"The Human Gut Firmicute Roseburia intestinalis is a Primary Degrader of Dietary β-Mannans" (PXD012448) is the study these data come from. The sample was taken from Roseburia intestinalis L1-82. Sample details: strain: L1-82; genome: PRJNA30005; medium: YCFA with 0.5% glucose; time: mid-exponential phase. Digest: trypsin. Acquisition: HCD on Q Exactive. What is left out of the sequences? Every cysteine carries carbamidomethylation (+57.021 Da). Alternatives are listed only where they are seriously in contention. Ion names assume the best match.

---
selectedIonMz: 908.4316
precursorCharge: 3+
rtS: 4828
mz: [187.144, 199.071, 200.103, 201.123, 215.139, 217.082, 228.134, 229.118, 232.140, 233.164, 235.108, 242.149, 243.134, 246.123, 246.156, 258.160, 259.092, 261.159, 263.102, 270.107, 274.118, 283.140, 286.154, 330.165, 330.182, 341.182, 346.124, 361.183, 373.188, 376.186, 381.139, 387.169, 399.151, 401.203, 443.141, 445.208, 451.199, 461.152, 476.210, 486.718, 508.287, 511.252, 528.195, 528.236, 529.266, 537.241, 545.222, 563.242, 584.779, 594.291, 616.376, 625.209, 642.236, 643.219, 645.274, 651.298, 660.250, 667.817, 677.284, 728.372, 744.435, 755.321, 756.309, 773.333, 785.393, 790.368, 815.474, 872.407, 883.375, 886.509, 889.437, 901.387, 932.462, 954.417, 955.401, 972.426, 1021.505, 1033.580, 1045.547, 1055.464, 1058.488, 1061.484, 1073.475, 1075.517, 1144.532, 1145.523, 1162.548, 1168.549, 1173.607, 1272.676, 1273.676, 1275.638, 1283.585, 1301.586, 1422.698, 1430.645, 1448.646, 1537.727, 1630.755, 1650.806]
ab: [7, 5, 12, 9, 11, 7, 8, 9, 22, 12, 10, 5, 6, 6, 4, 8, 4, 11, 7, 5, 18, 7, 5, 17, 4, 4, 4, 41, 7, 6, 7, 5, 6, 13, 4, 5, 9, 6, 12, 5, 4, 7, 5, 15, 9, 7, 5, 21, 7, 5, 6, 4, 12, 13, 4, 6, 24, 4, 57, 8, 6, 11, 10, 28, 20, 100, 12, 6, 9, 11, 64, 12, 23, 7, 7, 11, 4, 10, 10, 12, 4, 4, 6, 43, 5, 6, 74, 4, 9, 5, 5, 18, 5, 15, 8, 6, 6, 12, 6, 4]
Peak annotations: y2 at 232.14, y3 at 361.18, y4 at 476.21, y5 at 563.24, y6 at 677.28, y7 at 790.37, y8 at 889.44, y9 at 1075.52, y10 at 1162.55, y11 at 1275.64, y12 at 1422.70, y13 at 1537.73, y14 at 1650.81, b2 at 200.10, b5 at 545.22, b6 at 660.25, b7 at 773.33, b8 at 901.39, b9 at 972.43, b10 at 1073.48, b12 at 1301.59, b13 at 1448.65, y8-NH3 at 872.41, y9-NH3 at 1058.49, y10-H2O at 1144.53, y10-NH3 at 1145.52, b3-NH3 at 270.11, b4-NH3 at 399.15, b5-NH3 at 528.20, b6-H2O at 642.24, b6-NH3 at 643.22, b7-H2O at 755.32, b7-NH3 at 756.31, b8-H2O at 883.38, b9-H2O at 954.42, b9-NH3 at 955.40, b10-H2O at 1055.46, b11-H2O at 1168.55, b12-H2O at 1283.59, b13-H2O at 1430.65, b15-H2O at 1630.76, internal TL-CO at 187.14, internal SE-H2O at 199.07, internal LS at 201.12, internal TL at 215.14, internal SE at 217.08, internal IN at 228.13, internal DI at 229.12, internal FL-CO at 233.16, internal DF-CO at 235.11, internal IQ at 242.15, internal SW-CO at 246.12, internal WV-CO at 258.16, internal EE at 259.09, internal FL at 261.16, internal DF at 263.10, internal SW at 274.12, internal WV at 286.15, internal TLD at 330.17, internal SEE at 346.12, internal SWV at 373.19, internal LDF at 376.19, internal ATLD at 401.20, internal SEED at 461.15
Best match: QASEEDIQATLDFLSWVINSDEGR 99%
Calculated mass: 2722.2722 Da
Matched intensity: 78%
Cleavages seen: 19 of 23
Source protein: ABC transporter, solute-binding protein (RIL182_01586, C7G847)
Species: Roseburia intestinalis
Measured neutral mass: 2722.273 Da